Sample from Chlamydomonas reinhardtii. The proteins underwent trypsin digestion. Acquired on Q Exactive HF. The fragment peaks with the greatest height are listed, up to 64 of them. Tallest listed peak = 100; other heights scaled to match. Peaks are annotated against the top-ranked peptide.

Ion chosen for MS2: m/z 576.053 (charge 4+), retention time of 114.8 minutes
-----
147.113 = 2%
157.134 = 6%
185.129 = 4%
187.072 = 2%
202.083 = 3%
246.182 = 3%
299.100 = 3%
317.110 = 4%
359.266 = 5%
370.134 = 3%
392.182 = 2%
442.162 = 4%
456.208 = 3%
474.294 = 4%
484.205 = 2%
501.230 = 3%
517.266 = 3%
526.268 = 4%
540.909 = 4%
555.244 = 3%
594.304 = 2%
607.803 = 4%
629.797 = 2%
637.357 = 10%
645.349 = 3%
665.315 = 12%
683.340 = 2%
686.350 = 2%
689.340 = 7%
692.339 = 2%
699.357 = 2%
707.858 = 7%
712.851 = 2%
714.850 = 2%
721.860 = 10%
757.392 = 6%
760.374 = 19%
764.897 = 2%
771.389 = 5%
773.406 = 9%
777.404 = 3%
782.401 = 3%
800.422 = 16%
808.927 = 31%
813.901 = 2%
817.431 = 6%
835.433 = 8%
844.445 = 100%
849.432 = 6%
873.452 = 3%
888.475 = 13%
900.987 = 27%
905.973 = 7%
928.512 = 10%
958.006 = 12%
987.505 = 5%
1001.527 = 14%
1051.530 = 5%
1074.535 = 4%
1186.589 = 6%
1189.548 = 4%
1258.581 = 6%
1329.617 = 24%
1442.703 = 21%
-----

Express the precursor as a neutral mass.
2300.183 Da, which is the difference m/z − 1.00728 multiplied by 4.

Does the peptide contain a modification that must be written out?
No reportable modification.

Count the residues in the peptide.
The peptide has 21 residues.

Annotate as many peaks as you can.
- y1 +K, 147.113
- y2 +V, 246.182
- y3 +L, 359.266
- y4 +D, 474.294
- y5 +Y, 637.357
- y6 +Y, 800.422
- y7 +K, 928.512
- y13++, 773.406
- y14++ +A, 808.927
- y15++ +A, 844.445
- y16++ +I, 900.987
- y17++ +N, 958.006
- y18++ +S, 1001.527
- b2 +LA, 185.129
- b5 +DSN, 501.230
- y13-NH3++, 764.897
- y15-H2O++, 835.433
- b5-NH3, 484.205
- a2, 157.134
- internal AD, 187.072
- internal SN, 202.083
- internal DSN-H2O, 299.100
- internal DSN, 317.110
- internal YDL, 392.182
- internal YYD, 442.162
- internal YYDL, 555.244

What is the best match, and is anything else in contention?
LADSNIAAFRGAADKYYDLVK [0.99]

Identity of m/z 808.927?
Ion y14++ is the peak at m/z 808.927: the last 14 residues (AFRGAADKYYDLVK), charge 2+.